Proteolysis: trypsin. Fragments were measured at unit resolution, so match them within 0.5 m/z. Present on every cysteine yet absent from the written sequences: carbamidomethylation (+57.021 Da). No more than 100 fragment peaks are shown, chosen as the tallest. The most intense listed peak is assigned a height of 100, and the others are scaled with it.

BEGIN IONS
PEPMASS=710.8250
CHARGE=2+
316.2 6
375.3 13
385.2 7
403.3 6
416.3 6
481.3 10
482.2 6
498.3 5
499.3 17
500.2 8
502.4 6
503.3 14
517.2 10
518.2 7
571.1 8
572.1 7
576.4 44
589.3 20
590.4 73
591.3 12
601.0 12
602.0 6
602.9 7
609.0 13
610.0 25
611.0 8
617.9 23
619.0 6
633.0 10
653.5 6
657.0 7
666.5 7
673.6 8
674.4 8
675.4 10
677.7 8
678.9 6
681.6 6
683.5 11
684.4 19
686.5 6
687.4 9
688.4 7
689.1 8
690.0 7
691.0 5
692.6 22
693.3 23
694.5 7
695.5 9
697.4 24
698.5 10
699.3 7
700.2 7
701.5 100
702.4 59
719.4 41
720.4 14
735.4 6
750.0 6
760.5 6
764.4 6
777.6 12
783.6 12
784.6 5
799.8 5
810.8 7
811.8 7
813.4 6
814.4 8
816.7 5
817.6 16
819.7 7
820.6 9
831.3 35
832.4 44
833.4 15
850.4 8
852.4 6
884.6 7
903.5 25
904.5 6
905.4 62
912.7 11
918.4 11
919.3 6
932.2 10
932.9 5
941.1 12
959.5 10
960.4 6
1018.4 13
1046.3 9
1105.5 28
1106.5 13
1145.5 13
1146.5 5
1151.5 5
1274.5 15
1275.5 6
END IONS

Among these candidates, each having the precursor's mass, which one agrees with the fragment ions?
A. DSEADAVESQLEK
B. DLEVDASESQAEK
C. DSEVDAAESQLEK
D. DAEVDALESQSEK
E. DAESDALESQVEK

Result: E, DAESDALESQVEK. Per candidate, the matched b and y ions number 15 for A, 5 for B, 8 for C, 9 for D and 21 for E.

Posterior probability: 99%
Ion assignments:
ion	m/z
y3	375.3
y4	503.3
y5	590.4
y6	719.4
y7	832.4
y8	903.5
y9	1018.4
y10	1105.5
y11^2+	617.9
b3	316.2
b4	403.3
b5	518.2
b6	589.3
b8	831.3
b9	918.4
b10	1046.3
b11	1145.5
b12	1274.5
b4-H2O	385.2
b7-H2O	684.4
b8-H2O	813.4
parent-H2O^2+	701.5
y5 iso1	591.3
y6 iso1	720.4
y7 iso1	833.4
y8 iso1	904.5
b9 iso1	919.3
y10 iso1	1106.5
b11 iso1	1146.5
b12 iso1	1275.5